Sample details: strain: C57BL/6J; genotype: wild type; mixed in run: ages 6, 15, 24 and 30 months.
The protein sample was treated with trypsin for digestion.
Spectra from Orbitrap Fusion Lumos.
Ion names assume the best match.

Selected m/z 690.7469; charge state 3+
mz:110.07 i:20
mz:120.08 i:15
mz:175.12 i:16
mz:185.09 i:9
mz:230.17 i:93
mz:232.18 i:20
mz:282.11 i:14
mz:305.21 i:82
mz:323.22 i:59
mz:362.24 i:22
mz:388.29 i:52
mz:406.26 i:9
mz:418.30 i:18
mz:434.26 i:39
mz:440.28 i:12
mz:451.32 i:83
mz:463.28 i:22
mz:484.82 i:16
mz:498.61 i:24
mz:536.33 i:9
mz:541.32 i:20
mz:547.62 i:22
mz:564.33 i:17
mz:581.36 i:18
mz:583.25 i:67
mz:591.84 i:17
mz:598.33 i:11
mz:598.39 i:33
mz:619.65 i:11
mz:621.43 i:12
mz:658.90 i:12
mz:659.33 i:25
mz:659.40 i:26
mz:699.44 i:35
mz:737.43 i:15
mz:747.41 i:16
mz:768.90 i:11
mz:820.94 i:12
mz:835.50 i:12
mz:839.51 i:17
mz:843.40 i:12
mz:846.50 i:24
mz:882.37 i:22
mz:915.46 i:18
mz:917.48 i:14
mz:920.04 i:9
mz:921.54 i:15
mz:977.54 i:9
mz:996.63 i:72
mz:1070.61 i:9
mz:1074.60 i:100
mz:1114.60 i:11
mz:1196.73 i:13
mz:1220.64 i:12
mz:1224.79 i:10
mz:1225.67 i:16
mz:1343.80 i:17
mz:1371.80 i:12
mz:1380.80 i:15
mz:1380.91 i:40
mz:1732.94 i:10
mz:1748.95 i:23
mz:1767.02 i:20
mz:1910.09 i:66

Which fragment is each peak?
451.32 (y1 +K[+304.2071]), 598.39 (y2 +F), 699.44 (y3 +T), 846.50 (y4 +F), 977.54 (y5 +M), 1074.60 (y6 +P), 362.24 (b1 +[+304.2071]-G), 463.28 (b2 +T), 564.33 (b3 +T), 996.63 (b4 +K[+304.2071]), 1371.80 (b7 +PMF), 581.36 (y2-NH3), 536.33 (a3), 1343.80 (a7), 120.08 (imm. F), 305.21 (tag ion)

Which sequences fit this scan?
1. [+304.2071]-GTTK[+304.2071]PMFTFK[+304.2071] [99%]